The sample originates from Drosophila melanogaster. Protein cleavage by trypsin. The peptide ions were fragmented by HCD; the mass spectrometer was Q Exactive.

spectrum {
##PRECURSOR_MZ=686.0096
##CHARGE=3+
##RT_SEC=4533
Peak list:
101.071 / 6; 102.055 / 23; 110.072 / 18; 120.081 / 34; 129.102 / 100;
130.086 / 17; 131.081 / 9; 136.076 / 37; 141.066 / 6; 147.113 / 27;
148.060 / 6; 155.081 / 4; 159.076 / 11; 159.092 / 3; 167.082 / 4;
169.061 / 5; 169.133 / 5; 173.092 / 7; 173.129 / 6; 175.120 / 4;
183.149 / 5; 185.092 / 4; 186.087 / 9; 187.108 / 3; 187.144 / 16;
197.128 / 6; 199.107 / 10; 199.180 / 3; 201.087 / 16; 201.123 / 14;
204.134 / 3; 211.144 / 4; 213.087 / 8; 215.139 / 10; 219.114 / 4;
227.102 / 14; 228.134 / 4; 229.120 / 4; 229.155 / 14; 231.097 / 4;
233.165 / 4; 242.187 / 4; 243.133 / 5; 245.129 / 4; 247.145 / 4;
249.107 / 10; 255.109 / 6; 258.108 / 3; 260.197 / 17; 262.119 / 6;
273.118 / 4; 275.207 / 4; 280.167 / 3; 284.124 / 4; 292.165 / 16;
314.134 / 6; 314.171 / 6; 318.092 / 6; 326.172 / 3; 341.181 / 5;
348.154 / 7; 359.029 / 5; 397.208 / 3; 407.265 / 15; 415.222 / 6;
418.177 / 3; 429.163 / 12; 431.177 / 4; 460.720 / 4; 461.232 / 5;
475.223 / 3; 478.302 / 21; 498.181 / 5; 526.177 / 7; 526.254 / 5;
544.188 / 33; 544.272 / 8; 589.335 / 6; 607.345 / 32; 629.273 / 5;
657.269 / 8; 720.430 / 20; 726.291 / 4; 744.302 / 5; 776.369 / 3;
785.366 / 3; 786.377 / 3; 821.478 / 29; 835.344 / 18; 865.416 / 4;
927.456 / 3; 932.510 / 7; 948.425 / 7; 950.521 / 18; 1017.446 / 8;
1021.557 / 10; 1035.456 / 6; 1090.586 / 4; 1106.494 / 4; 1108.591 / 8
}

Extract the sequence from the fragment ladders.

The precursor's neutral mass is 2055.007 Da, given m/z 686.0096 and charge 3+.

y ladder, starting at 19.018 for water plus a proton, read from the C-terminus:
y1 147.113: +128.095 = K
y2 260.197: +113.084 = L/I
y3 407.265: +147.068 = F
y4 478.302: +71.037 = A
y5 607.345: +129.043 = E
y6 720.430: +113.085 = L/I
y7 821.478: +101.048 = T
y8 950.521: +129.043 = E
y9 1021.557: +71.036 = A
y10 1108.591: +87.034 = S
From the end of the y ladder to the whole peptide (MH+): 947.42 = an unread stretch

b ladder from the N-terminus, baseline proton = 1.007:
b2 292.165: +291.158 = perhaps K + Y (order unknown)
b? 835.344: +543.179 = an unread stretch
b? 948.425: +113.081 = L/I
b? 1035.456: +87.031 = S
b? 1106.494: +71.038 = A

Together the steps give [291.158 Da][543.179 Da]LSAETLEAFLK, with each open stretch written as its mass. L stands for leucine or isoleucine, which have the same mass.

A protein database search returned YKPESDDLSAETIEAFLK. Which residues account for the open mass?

291.158 = YK (calculated 291.158)
543.179 = PESDD (calculated 543.181)
The peptide's calculated mass is 2055.005 Da.

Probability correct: 99%
Matched peaks: 147.11 y1, 260.20 y2, 407.27 y3, 204.13 y3++, 478.30 y4, 607.35 y5, 720.43 y6, 821.48 y7, 950.52 y8, 1021.56 y9, 1108.59 y10, 292.17 b2, 835.34 b7, 418.18 b7++, 948.43 b8, 1035.46 b9, 1106.49 b10, 129.10 y1-H2O, 130.09 y1-NH3, 242.19 y2-H2O, 589.34 y5-H2O, 932.51 y8-H2O, 1090.59 y10-H2O, 1017.45 b9-H2O, 314.13 internal PES, 314.17 internal IEA, 318.09 internal SDD, 348.15 internal EAF, 429.16 internal PESD, 431.18 internal SDDL, 544.19 internal PESDD, 657.27 internal PESDDL, 102.06 imm. E, 120.08 imm. F, 136.08 imm. Y